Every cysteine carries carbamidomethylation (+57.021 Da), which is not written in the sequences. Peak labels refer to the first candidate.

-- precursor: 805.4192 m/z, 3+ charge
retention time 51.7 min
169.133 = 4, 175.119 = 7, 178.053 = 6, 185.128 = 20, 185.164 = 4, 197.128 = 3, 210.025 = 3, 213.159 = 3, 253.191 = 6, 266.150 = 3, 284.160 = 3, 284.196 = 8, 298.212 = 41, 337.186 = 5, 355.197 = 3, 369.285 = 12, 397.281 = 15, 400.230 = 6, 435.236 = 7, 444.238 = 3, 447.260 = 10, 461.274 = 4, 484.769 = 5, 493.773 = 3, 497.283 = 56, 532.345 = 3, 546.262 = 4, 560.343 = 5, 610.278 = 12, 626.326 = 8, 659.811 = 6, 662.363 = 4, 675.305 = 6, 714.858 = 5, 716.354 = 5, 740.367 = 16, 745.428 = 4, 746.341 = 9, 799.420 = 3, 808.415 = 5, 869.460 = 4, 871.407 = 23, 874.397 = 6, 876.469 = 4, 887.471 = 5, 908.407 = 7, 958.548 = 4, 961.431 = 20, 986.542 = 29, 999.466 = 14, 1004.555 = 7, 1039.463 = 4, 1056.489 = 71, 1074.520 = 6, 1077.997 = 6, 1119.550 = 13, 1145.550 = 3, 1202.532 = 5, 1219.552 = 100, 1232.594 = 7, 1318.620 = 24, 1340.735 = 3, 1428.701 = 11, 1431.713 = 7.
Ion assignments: {"y1 +R": 175.119, "y4 +QQD": 546.262, "y5 +E": 675.305, "y6 +A": 746.341, "y7 +Q": 874.397, "y8 +S": 961.431, "y9 +I": 1074.520, "y10 +A": 1145.550, "y11 +S": 1232.594, "y13 +PV": 1428.701, "y13(2+)": 714.858, "b7": 887.471, "b7(2+)": 444.238, "b8 +V": 986.542, "b8(2+)": 493.773, "b12": 1340.735, "b7-H2O": 869.460, "b7-H2O(2+)": 435.236, "b8-H2O(2+)": 484.769, "b12-NH3(2+)": 662.363, "a8": 958.548, "p-H2O(3+)": 799.420, "int PVS-H2O": 266.150, "int PVS": 284.160, "int PVSA": 355.197}
Proposed sequence: RPQLYQTVPVSAISQAEQQDR
Assignment confidence: 0.99
PTMs: none
Intensity explained: 23%
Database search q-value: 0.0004
Protein's organism: Synechocystis sp.
Neutral mass: 2413.236 Da
Order not shown by the fragments: R1-T7, P9-V10, Q18-D20

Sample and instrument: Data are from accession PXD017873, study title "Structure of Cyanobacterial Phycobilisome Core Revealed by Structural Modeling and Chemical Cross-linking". Source species: Synechocystis sp. PCC 6803 substr. GT-S. Conditions of this sample: treatment: BS3 chemical cross-linking. Proteins were cut into peptides with trypsin. Run on Q Exactive HF.